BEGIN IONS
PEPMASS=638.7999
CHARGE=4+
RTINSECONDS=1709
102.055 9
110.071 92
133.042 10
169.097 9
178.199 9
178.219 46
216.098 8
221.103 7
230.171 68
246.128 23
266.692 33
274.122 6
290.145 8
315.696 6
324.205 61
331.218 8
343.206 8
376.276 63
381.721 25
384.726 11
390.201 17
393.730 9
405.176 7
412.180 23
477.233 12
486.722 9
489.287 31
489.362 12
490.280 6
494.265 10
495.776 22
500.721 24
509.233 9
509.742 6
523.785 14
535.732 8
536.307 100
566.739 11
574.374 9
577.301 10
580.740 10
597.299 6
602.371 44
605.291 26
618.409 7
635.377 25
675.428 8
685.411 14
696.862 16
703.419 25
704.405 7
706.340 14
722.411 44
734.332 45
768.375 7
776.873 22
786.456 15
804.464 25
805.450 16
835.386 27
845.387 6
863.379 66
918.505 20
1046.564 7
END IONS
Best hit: (+229.16)-C(+57.02)SQEEHC(+57.02)LSSDLDDDRK(+229.16)
Match probability: 99%
Could also be: none
Molecular formula: C96[13C]8H168N28[15N]2O40S2
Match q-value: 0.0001
Source protein: LIM and cysteine-rich domains protein 1 (Lmcd1, Q8VEE1)
Location: 52-68
Peak identities:
m/z 110.071: immonium H
m/z 230.171: whole tag
m/z 863.379: b(5)
m/z 376.276: y(1)
m/z 324.205: y(3)(2+)
m/z 734.332: b(4)
m/z 266.692: y(2)(2+)
m/z 835.386: a(5)
m/z 605.291: b(3)
m/z 381.721: y(4)(2+)
m/z 500.721: b(6)(2+)
m/z 246.128: internal-C(+57.02)L-CO
m/z 776.873: y(11)(2+)
m/z 495.776: y(6)(2+)
m/z 390.201: b(1)
m/z 696.862: y(10)(2+)
m/z 706.340: a(4)
m/z 477.233: b(2)
m/z 580.740: b(7)(2+)
m/z 133.042: immonium C(cam)
m/z 577.301: a(3)
m/z 102.055: immonium E
m/z 216.098: internal-SQ
m/z 315.696: y(3)-NH3(2+)
m/z 274.122: internal-C(+57.02)L
Likely interfering peptide: (+229.16)-TGTLTTNQM(+15.99)SVC(+57.02)K(+229.16) (3+, m/z 639.01): b(3) 489.287, y(2) 536.307, b(4) 602.371, y(3) 635.377, b(5) 703.419, y(4) 722.411, b(6) 804.464, b(7) 918.505, b(8) 1046.564

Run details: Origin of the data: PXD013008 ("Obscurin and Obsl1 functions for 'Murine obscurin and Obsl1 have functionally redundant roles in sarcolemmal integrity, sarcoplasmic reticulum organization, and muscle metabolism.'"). This one is from Mus musculus. Recorded for this sample: run type: fraction series; material: tibialis anterior muscle. Enzyme: trypsin. Spectra were acquired by HCD fragmentation; the instrument was LTQ Orbitrap Elite.